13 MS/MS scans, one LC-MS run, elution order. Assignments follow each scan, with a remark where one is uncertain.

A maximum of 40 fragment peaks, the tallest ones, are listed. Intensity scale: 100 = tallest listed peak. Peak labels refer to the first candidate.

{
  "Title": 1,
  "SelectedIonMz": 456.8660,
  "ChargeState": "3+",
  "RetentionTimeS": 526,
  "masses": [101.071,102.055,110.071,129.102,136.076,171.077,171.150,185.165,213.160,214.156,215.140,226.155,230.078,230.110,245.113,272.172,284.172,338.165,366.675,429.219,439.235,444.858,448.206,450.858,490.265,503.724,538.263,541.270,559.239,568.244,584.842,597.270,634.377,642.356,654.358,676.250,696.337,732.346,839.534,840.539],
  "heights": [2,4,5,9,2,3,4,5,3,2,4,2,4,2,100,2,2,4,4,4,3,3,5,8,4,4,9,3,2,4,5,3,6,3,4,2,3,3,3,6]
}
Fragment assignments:
101.071 a1
102.055 immonium E
110.071 immonium H
136.076 immonium Y
338.165 y5^2+
366.675 y6^2+
448.206 y7^2+
450.858 prec-H2O^3+
503.724 y8-H2O^2+
538.263 y4
568.244 y9-H2O^2+
676.250 b6-H2O
732.346 y6
Peptide matches:
* QSEEYGHSFER (confidence 75%)

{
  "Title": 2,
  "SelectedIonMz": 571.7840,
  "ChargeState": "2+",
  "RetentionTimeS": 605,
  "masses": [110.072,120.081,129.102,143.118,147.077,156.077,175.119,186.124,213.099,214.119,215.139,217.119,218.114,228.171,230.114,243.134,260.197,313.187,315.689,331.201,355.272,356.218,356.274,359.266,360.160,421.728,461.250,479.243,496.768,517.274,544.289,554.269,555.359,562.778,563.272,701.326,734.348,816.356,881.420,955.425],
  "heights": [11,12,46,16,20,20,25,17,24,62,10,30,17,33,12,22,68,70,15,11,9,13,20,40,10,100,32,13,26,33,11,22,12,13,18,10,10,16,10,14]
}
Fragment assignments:
120.081 immonium F
143.118 a2
175.119 y1
554.269 y4-H2O
562.778 prec-H2O^2+
563.272 prec-NH3^2+
701.326 y5
734.348 b6
816.356 y6
881.420 b7
955.425 y7-NH3
Peptide matches:
* AVRDEYFSR (confidence 90%)
Formula: C50H75N15O16
Mass error: +1.6 ppm
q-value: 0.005

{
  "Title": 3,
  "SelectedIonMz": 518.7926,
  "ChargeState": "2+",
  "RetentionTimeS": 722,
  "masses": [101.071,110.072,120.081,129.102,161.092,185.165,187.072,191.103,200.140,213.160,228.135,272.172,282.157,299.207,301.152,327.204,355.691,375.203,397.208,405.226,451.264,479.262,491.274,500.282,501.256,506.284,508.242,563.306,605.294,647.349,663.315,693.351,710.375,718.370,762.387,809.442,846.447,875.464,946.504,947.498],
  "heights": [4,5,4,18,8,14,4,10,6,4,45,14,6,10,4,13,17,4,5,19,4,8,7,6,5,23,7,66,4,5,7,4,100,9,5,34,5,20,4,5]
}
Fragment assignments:
110.072 immonium H
120.081 immonium F
185.165 internal-IV-CO
200.140 a3
213.160 internal-IV
228.135 b3
272.172 y2
282.157 y5^2+
299.207 a4
327.204 b4
355.691 y6^2+
405.226 y7^2+
506.284 y4
563.306 y5
693.351 y6-NH3
710.375 y6
809.442 y7
Peptide matches:
* GGIVFGPHPR (confidence 85%)
Formula: C48H73N15O11
Mass error: +8.9 ppm
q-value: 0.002

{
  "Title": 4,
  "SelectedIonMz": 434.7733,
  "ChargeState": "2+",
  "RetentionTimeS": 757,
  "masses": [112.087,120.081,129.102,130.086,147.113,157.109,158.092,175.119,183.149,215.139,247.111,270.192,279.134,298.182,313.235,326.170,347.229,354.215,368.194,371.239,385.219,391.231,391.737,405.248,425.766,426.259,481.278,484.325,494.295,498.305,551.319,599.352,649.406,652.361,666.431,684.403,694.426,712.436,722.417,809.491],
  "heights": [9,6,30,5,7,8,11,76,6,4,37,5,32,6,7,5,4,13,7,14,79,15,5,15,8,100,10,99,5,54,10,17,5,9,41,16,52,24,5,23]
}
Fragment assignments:
112.087 immonium R-NH3
157.109 y1-H2O
158.092 y1-NH3
175.119 y1
270.192 b2
298.182 b5^2+
326.170 internal-DLP
354.215 y3-NH3
368.194 b3-NH3
371.239 y3
385.219 b3
425.766 prec-H2O^2+
426.259 prec-NH3^2+
481.278 b4-NH3
484.325 y4
498.305 b4
599.352 y5
666.431 a6
694.426 b6
712.436 y6
Peptide matches:
* RLDLPVR (confidence 95%)
Formula: C38H69N13O10
Mass error: +3.5 ppm
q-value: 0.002

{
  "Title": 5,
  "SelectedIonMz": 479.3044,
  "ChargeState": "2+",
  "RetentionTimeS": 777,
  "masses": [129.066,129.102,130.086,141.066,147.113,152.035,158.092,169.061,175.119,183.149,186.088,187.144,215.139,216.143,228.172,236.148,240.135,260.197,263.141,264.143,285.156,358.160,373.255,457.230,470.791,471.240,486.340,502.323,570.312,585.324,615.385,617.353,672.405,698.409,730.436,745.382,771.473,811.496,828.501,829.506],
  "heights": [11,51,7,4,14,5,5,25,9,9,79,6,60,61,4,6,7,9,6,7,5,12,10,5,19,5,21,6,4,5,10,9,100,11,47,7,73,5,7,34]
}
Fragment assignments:
129.102 y1-H2O
130.086 y1-NH3
147.113 y1
228.172 b2
260.197 y2
358.160 internal-IDE
457.230 internal-VIDE
470.791 prec-NH3^2+
502.323 y4
585.324 b5
617.353 y5
698.409 b6
730.436 y6
811.496 b7
829.506 y7
Peptide matches:
* KVIDEIIK (confidence 98%)
Formula: C44H80N10O13
Mass error: +3.8 ppm
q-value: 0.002

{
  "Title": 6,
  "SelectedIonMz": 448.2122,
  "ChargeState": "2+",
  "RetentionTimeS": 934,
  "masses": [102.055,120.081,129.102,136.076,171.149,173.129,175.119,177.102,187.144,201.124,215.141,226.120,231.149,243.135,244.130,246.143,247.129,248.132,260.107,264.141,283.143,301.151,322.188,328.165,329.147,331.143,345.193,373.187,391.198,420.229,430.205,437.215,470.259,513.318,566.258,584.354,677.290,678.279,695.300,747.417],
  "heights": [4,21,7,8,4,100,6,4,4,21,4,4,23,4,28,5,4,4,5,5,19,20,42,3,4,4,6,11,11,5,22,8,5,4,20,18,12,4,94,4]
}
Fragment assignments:
102.055 immonium E
120.081 immonium F
173.129 a2
175.119 y1
201.124 b2
215.141 internal-LE-CO
243.135 internal-LE
322.188 y2
437.215 y3
566.258 y4
677.290 y5-H2O
678.279 y5-NH3
695.300 y5
Peptide matches:
* SLEEDFR (confidence 90%)
Formula: C38H58N10O15
Mass error: +1.7 ppm
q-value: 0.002

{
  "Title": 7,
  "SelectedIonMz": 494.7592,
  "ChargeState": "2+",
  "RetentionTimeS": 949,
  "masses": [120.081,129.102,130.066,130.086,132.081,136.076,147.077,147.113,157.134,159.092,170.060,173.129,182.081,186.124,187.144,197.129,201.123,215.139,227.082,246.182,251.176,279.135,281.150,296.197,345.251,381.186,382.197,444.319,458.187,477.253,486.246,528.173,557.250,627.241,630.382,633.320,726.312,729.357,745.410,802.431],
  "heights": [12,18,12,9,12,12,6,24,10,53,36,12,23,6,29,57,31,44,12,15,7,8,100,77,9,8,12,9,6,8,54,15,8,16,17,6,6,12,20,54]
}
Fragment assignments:
129.102 y1-H2O
130.086 y1-NH3
147.113 y1
159.092 immonium W
246.182 y2
345.251 y3
444.319 y4
486.246 prec-NH3^2+
630.382 y6
745.410 y7
802.431 y8
Peptide matches:
* WGDGEVVVK (confidence 99%)
Formula: C45H69N11O14
Mass error: +1.3 ppm
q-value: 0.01

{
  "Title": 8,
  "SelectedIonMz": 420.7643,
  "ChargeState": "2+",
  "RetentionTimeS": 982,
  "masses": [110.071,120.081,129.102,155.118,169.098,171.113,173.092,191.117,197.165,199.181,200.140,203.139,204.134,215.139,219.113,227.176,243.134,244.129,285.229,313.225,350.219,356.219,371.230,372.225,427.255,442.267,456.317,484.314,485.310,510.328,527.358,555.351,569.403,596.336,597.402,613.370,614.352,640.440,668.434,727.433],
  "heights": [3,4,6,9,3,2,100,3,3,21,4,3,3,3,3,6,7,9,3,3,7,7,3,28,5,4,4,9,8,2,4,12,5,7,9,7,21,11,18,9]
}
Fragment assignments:
129.102 y1-H2O
215.139 a2
243.134 b2
356.219 b3
372.225 y3
485.310 y4
727.433 y6
Peptide matches:
* LEILPQK (confidence 45%)

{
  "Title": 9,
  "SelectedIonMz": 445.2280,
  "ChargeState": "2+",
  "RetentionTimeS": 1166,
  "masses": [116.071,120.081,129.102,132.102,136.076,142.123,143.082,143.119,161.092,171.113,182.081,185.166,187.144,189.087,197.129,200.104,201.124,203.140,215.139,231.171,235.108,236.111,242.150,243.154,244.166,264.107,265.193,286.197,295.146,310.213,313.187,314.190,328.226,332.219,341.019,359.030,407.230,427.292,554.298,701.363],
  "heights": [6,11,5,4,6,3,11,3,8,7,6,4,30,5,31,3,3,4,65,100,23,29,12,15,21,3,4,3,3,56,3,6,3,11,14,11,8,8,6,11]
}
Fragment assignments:
120.081 immonium F
129.102 y1-H2O
136.076 immonium Y
161.092 a2
189.087 b2
244.166 y2
407.230 y3
554.298 y4
701.363 y5
Peptide matches:
* STFFYPK (confidence 70%)

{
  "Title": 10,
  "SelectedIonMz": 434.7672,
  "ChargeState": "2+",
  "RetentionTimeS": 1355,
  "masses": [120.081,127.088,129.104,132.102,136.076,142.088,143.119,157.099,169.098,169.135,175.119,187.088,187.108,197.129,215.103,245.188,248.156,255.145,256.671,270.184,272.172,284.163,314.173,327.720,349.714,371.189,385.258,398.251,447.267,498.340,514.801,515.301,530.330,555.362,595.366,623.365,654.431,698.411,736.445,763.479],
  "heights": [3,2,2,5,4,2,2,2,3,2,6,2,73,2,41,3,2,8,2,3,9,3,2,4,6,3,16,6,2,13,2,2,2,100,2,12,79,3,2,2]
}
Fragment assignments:
129.104 internal-VG-CO
157.099 internal-VG
175.119 y1
187.108 a2
215.103 b2
255.145 y2-NH3
270.184 internal-VGI
272.172 y2
314.173 b3
327.720 y6^2+
371.189 b4
385.258 y3
498.340 y4
555.362 y5
654.431 y6
Peptide matches:
* DVVGILPR (confidence 95%)
Formula: C39H69N11O11
Mass error: +2.4 ppm
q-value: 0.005

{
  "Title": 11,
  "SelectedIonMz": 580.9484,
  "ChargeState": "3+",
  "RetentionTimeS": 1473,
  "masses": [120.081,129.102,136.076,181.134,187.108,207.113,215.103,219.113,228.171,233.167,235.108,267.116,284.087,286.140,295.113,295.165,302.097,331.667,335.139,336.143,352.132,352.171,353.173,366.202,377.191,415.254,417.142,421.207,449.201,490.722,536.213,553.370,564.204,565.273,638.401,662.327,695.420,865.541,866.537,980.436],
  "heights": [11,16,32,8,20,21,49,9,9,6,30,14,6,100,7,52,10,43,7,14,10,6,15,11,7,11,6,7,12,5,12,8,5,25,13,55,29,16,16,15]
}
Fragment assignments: none
Peptide matches: none found

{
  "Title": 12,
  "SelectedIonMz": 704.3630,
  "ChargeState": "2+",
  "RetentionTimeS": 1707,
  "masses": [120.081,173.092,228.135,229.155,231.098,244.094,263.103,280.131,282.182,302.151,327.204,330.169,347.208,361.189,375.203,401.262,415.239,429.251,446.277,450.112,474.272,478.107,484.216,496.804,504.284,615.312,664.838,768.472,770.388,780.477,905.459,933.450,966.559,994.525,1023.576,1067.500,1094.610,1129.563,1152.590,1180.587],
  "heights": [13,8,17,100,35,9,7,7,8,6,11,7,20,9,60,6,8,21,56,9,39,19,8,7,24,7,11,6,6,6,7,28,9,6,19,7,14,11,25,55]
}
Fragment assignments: none
Peptide matches: not identified

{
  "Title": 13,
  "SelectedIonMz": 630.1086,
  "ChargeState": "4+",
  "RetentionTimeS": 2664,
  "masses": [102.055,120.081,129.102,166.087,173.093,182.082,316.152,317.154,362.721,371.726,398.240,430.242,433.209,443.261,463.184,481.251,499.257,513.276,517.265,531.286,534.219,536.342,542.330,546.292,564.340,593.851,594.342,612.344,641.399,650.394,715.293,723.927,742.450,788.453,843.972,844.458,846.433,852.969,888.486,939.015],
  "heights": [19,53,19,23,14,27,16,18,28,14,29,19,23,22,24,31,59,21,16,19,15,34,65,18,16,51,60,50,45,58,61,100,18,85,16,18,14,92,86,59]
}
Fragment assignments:
102.055 immonium E
120.081 immonium F
173.093 internal-TA
362.721 b8-H2O^2+
371.726 b8^2+
398.240 b9-H2O^2+
443.261 b5
536.342 y9^2+
542.330 b6
593.851 y10^2+
641.399 b7
650.394 y11^2+
723.927 y12^2+
742.450 b8
788.453 y13^2+
843.972 y14-H2O^2+
844.458 y14-NH3^2+
852.969 y14^2+
888.486 y15^2+
939.015 y16^2+
Peptide matches:
* SGKAVVVTAEEFIDIVREKGLTR (confidence 90%)
Formula: C111H189N31O35
Mass error: +3.6 ppm
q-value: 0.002

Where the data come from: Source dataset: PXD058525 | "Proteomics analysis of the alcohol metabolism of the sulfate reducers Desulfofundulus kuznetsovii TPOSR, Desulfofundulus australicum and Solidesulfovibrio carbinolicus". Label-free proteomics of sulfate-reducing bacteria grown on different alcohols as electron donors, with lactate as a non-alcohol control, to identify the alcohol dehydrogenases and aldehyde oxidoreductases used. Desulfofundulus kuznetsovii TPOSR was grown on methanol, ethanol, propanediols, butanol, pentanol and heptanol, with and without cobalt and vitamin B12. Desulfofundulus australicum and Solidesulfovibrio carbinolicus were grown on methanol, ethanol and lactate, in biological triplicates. Sample details: organism: Desulfofundulus kuznetsovii; strain: TPOSR; material: cells; genotype: wild type; treatment: electron donor: lactate (control); dose: 20 mM; time: mid-exponential phase; setting: 55 °C. The peptides come from proteins digested with trypsin. Setup: Orbitrap Exploris 480, HCD.